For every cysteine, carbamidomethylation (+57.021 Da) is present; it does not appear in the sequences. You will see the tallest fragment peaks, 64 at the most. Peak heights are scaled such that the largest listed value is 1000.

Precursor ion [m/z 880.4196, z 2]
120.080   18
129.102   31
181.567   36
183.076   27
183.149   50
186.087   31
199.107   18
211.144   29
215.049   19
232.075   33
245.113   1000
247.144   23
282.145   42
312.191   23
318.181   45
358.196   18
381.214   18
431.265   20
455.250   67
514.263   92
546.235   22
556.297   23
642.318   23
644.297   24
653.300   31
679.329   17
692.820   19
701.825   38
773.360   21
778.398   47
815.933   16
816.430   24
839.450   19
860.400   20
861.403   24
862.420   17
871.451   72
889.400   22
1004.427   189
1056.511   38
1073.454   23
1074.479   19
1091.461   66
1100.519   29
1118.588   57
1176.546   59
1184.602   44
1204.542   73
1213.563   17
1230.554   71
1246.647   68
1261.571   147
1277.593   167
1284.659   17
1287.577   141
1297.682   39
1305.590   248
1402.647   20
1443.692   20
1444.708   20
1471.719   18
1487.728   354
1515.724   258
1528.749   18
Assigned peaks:
* 245.113 = y2
* 1487.728 = a13
* 1515.724 = b13
* 1305.590 = b11
* 1004.427 = b8
* 1277.593 = a11
* 1287.577 = b11-H2O
* 1204.542 = b10
* 871.451 = y8
* 455.250 = y4
* 1091.461 = b9
* 1176.546 = a10
* 183.149 = internal PL-CO
* 701.825 = b12^2
* 232.075 = b2
* 653.300 = b11^2
* 211.144 = internal PL
* 861.403 = a7
* 644.297 = b11-H2O^2
* 1073.454 = b9-H2O
* 312.191 = internal LTP
* 556.297 = y5
* 546.235 = b9^2
* 889.400 = b7
* 773.360 = internal PREQFD
* 1402.647 = b12
* 692.820 = b12-H2O^2
* 1528.749 = y13
* 199.107 = internal TP
* 358.196 = y3
* 120.080 = immonium F
Putative peptide: ACPREQFDSLTPLPE
Confidence: 99%
Lower-ranked matches: none
Modifications: only the fixed ones; Elemental formula: C76H118N20O26S; Monoisotopic mass: 1758.8247 Da; Precursor error: -0.0 ppm; Matched intensity: 73%; Bonds covered: 8 of 14; Species: Homo sapiens

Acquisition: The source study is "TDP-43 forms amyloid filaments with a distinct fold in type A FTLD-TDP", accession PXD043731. The specimen is from Homo sapiens. The enzyme used for digestion was chymotrypsin. Fragmentation was carried out by HCD, with Orbitrap Eclipse as the instrument.